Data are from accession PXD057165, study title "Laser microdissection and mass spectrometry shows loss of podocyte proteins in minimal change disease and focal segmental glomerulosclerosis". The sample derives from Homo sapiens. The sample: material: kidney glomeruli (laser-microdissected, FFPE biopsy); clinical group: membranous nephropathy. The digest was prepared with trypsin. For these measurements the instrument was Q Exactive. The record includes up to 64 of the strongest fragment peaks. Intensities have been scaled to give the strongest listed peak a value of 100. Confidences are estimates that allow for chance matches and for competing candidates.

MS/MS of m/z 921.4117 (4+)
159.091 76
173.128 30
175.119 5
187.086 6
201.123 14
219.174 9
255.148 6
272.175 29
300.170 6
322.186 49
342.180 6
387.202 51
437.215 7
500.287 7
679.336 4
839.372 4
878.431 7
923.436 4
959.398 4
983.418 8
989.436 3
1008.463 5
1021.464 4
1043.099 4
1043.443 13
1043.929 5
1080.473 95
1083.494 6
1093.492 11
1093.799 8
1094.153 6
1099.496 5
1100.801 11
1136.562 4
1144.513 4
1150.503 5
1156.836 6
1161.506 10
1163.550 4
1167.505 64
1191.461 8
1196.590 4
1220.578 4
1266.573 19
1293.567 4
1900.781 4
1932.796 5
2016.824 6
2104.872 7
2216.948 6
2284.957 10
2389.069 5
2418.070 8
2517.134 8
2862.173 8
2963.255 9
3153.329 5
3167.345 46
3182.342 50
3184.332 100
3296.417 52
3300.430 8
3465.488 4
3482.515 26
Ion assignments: 159.091 (imm. W), 173.128 (a_2), 175.119 (y_1), 201.123 (b_2), 272.175 (internal LW-CO), 300.170 (internal LW), 322.186 (y_2), 387.202 (b_3), 437.215 (y_3), 500.287 (b_4), 679.336 (y_5), 839.372 (y_6), 959.398 (b_17^2+), 983.418 (y_8), 1043.929 (y_20-H2O^2+), 1080.473 (y_9), 1099.496 (y_31^3+), 1161.506 (y_32^3+), 1167.505 (y_10), 1266.573 (y_11), 1293.567 (b_25-NH3^2+), 1932.796 (y_18), 2104.872 (y_20), 2216.948 (b_21), 2963.255 (y_28), 3296.417 (y_31), 3465.488 (y_32-NH3), 3482.515 (y_32)
Ranked matches: {"SLWIGYSFLMHTAAGDEGGGQSLVSPGSC[+57.0215]LEDFR and a calcium ion in place of two protons (+37.947 Da), position not fixed by the fragments": "90%"}
Protein match: Collagen alpha-2(IV) chain (COL4A2, P08572) | Protein positions: 1618-1651 | Species: Homo sapiens | Precursor neutral mass: 3681.618 Da